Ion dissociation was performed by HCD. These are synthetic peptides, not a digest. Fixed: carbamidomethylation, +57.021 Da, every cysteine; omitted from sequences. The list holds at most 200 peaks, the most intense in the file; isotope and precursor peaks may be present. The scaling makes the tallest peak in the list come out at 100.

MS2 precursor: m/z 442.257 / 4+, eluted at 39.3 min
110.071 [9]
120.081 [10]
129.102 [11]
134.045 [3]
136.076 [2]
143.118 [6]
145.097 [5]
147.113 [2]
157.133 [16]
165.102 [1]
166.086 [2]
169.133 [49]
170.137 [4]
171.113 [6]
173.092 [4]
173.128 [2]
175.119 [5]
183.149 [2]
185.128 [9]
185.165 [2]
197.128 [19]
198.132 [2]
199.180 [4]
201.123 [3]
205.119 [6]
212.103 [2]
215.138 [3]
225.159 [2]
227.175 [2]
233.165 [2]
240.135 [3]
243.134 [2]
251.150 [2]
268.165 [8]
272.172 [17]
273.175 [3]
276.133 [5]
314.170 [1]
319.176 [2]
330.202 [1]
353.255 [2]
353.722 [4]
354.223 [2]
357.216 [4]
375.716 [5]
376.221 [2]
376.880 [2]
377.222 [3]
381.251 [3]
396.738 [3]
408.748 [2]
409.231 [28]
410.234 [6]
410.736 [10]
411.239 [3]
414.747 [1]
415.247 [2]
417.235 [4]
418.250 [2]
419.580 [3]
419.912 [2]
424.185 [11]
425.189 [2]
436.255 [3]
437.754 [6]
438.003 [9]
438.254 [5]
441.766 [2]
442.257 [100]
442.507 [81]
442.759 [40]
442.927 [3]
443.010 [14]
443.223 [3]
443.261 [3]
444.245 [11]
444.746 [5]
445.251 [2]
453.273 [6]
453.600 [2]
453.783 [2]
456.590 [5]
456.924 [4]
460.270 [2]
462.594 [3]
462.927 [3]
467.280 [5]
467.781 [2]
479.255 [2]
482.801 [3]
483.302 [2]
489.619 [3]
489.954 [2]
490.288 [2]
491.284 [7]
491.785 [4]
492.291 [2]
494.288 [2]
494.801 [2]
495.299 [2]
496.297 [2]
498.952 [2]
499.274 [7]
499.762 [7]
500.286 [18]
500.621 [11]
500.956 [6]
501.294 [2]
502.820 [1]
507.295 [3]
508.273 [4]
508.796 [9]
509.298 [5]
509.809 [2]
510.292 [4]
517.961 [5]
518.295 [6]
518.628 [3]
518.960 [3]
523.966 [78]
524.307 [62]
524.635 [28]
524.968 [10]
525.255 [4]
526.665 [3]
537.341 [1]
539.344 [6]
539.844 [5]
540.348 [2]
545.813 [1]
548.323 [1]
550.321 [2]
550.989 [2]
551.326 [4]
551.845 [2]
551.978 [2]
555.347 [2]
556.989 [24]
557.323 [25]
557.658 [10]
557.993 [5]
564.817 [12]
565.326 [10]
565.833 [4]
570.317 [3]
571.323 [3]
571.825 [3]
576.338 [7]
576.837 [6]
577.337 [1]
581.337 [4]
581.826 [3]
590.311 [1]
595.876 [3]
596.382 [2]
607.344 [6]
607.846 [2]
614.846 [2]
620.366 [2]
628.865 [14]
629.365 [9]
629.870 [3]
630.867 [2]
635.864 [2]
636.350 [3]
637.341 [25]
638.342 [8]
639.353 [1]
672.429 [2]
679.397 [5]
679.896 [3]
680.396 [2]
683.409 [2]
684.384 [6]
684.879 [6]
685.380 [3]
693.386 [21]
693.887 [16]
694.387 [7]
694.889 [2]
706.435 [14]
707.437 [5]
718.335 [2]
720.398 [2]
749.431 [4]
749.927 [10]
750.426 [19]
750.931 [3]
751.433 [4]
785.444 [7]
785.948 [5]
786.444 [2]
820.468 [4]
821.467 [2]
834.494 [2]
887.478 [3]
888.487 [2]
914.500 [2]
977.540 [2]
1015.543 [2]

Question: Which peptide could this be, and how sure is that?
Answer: PVALEKLQHLLDHPR
Confidence: secure, 99%
Alternatives: none in contention

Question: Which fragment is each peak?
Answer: Imm-H (110.071) | int VA-28 (143.118) | int AL-28 (157.133) | a2 (169.133) | a2 iso1 (170.137) | int VA (171.113) | y1 (175.119) | int AL (185.128) | b2 (197.128) | b2 iso1 (198.132) | int LL-28 (199.180) | y3^2 (205.119) | int LE-28 (215.138) | int LL (227.175) | int LE (243.134) | int HL (251.150) | b3 (268.165) | y2 (272.172) | y2 iso1 (273.175) | int ALE (314.170) | y5^2 (319.176) | a4 (353.255) | y6^2 (375.716) | y6^2 iso1 (376.221) | y9^3 (376.880) | b4 (381.251) | y3 (409.231) | y3 iso1 (410.234) | y3 iso2 (411.239) | y10^3 (419.580) | y10^3 iso1 (419.912) | precursor-18^4 (437.754) | precursor-17^4 (438.003) | precursor-17^4 iso1 (438.254) | precursor^4 (442.257) | precursor^4 iso1 (442.507) | precursor^4 iso2 (442.759) | precursor^4 iso3 (443.010) | y7^2 (444.245) | y7^2 iso1 (444.746) | y7^2 iso2 (445.251) | y11^3 (462.594) | y11^3 iso1 (462.927) | int LQHL (492.291) | b13^3 (498.952) | y8-18^2 (499.274) | y8-17^2 (499.762) | y12^3 (500.286) | y12^3 iso1 (500.621) | y12^3 iso2 (500.956) | y12^3 iso3 (501.294) | y8^2 (508.273) | b9^2 (508.796) | b9^2 iso1 (509.298) | b5 (510.292) | y13^3 (523.966) | y14^3 (556.989) | y14^3 iso1 (557.323) | y14^3 iso2 (557.658) | y14^3 iso3 (557.993) | y9^2 (564.817) | y10^2 (628.865) | y10^2 iso1 (629.365) | y10^2 iso2 (629.870) | y5 (637.341) | y5 iso1 (638.342) | b12^2 (679.397) | b12^2 iso1 (679.896) | b12^2 iso2 (680.396) | y11-18^2 (684.384) | y11^2 (693.386) | y11^2 iso1 (693.887) | y11^2 iso2 (694.387) | y11^2 iso3 (694.889) | y12^2 (749.927) | y6 (750.426) | y6 iso1 (751.433) | y13^2 (785.444) | y13^2 iso1 (785.948) | y13^2 iso2 (786.444) | y7 (887.478) | y7 iso1 (888.487) | y8 (1015.543)

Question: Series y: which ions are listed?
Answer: y1, y2, y3, y5, y6, y7, y8, y9, y10, y11, y12, y13 and y14.

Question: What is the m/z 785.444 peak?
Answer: m/z 785.444, ion y13^2, the last 13 residues (ALEKLQHLLDHPR), charge 2+.